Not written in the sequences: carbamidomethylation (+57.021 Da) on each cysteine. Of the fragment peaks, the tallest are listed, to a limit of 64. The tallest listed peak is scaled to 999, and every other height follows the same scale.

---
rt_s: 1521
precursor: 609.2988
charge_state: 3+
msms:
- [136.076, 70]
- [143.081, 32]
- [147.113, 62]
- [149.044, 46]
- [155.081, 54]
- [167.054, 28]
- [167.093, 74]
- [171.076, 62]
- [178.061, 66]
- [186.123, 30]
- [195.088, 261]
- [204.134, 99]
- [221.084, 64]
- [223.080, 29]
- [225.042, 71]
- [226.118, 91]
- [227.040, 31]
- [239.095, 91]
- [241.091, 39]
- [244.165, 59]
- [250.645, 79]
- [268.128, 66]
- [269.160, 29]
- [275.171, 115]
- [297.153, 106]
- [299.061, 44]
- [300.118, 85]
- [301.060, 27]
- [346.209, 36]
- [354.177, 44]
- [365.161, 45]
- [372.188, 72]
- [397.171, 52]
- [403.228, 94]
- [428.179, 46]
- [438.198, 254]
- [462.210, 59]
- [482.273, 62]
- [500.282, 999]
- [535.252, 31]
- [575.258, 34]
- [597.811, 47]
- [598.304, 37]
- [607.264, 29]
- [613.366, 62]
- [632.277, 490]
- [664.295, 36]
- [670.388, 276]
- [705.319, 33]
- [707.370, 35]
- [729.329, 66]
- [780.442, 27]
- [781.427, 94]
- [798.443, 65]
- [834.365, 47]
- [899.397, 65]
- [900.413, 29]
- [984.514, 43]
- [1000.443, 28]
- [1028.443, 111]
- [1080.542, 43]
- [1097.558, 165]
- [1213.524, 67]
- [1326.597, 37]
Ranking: {"GHP(ox)GPP(ox)GPP(ox)GEQGLPGAAGK": 0.70}
Fragment annotation: internal AA (143.081) | y1+ (147.113) | internal GP (155.081) | a2+ (167.093) | internal P(ox)G (171.076) | y2-H2O+ (186.123) | b2+ (195.088) | y2+ (204.134) | internal PGA (226.118) | y6++ (250.645) | internal P(ox)GP (268.128) | y3+ (275.171) | internal PGAA (297.153) | internal P(ox)GE (300.118) | y4+ (346.209) | internal PGAAG (354.177) | b4+ (365.161) | internal PP(ox)GE (397.171) | y5+ (403.228) | internal P(ox)GEQ (428.179) | internal P(ox)GPP(ox)G (438.198) | b5+ (462.210) | y6+ (500.282) | internal P(ox)GPP(ox)GP (535.252) | b6+ (575.258) | y13++ (597.811) | b13++ (607.264) | y7+ (613.366) | b7+ (632.277) | y8+ (670.388) | b8+ (729.329) | y9-NH3+ (781.427) | y9+ (798.443) | b10+ (899.397) | y11+ (984.514) | a11+ (1000.443) | b11+ (1028.443) | y12-NH3+ (1080.542) | y12+ (1097.558) | b13+ (1213.524) | b14+ (1326.597)

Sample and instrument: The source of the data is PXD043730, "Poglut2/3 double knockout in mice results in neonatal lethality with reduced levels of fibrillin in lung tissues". The biological material was derived from Mus musculus. The peptides result from digestion with trypsin. The peptide ions were fragmented by HCD; the mass spectrometer was Q Exactive.